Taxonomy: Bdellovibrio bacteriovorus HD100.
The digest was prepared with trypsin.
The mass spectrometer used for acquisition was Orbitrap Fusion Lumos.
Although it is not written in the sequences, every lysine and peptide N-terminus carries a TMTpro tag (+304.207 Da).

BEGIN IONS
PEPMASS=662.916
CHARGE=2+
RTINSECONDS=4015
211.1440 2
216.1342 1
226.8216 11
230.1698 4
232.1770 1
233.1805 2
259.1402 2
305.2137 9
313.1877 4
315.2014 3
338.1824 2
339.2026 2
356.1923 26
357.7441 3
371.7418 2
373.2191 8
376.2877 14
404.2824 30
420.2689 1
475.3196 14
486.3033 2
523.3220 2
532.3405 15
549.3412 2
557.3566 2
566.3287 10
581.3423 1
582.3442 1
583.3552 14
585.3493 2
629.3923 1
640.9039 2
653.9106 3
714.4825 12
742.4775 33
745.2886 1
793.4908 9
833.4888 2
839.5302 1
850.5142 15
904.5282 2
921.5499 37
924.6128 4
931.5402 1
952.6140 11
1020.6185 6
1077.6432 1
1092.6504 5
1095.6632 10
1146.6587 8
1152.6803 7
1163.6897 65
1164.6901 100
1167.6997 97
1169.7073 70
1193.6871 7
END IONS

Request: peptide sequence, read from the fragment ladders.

The 2+ precursor ion, m/z 662.916, has neutral mass 1323.817 Da.

y series (read from the C-terminus; start 19.018, water plus a proton):
y ion 373.2191: +354.2013 = a gap that this step does not resolve
y ion 486.3033: +113.0842 = L/I
y ion 583.3552: +97.0519 = P
y ion 793.4908: +210.1356 = possibly L/I + P
y ion 850.5142: +57.0234 = G
y ion 921.5499: +71.0357 = A
The last y ion falls 403.27 short of MH+, which corresponds to V with the terminal +304.21

b ions read from the N-terminal end; the starting point is a proton (1.007):
b1 404.2824: +403.2751 = V with the terminal +304.21
b2 475.3196: +71.0372 = A
b3 532.3405: +57.0209 = G
b4 629.3923: +97.0518 = P
b5 742.4775: +113.0852 = L/I
b6 839.5302: +97.0527 = P
b7 952.6140: +113.0838 = L/I
Gap from the last b ion to MH+ - H2O: 354.20 = a gap that this step does not resolve

These singly charged ions give only part of the sequence: VAGPLPL[gap 354.2013]. Mass does not tell L from I, so L stands for either.

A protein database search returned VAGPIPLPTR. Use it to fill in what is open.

PTR accounts for the 354.2013 gap (calc. 354.202).
Its calculated mass is 1323.820 Da, and the precursor gives 1323.817.

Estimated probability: 99%
Peaks accounted for:
  373.2191 y3 +PTR
  486.3033 y4 +L
  583.3552 y5 +P
  793.4908 y7 +PI
  850.5142 y8 +G
  921.5499 y9 +A
  404.2824 b1 +V
  475.3196 b2 +A
  532.3405 b3 +G
  629.3923 b4 +P
  742.4775 b5 +I
  839.5302 b6 +P
  952.6140 b7 +L
  259.1402 y2-NH3
  356.1923 y3-NH3
  566.3287 y5-NH3
  833.4888 y8-NH3
  904.5282 y9-NH3
  376.2877 a1
  714.4825 a5
  924.6128 a7
  653.9106 parent-H2O²⁺
  339.2026 internal-AGPI
  305.2137 cleaved tag